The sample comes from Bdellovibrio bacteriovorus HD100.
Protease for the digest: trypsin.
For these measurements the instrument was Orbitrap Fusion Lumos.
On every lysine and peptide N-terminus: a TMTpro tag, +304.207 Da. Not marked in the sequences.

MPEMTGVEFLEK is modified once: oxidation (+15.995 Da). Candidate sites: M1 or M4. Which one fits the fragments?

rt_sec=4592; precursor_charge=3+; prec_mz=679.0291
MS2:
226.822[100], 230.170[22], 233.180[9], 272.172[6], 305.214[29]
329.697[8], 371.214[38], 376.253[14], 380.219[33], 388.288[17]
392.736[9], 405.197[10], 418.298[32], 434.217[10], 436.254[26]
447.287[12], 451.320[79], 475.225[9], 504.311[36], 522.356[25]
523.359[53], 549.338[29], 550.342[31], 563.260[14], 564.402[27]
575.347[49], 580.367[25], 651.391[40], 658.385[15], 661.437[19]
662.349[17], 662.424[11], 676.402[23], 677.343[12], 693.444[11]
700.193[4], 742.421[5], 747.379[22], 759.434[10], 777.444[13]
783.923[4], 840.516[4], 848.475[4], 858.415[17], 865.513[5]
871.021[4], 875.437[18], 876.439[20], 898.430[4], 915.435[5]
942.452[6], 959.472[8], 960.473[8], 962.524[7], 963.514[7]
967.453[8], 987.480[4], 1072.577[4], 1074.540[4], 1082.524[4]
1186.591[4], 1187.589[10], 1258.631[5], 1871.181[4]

Putting the modification on M4 matches b_1 at 436.254 and b_3 at 662.349; putting it on M1 does not. Site assignment: M4 (MPEM(ox)TGVEFLEK).

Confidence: almost certain, 99%
Interpreted peaks: [(305.21, "intact tag"), (436.25, "b_1"), (451.32, "y_1"), (580.37, "y_2"), (662.35, "b_3"), (693.44, "y_3"), (840.52, "y_4"), (967.45, "b_6")]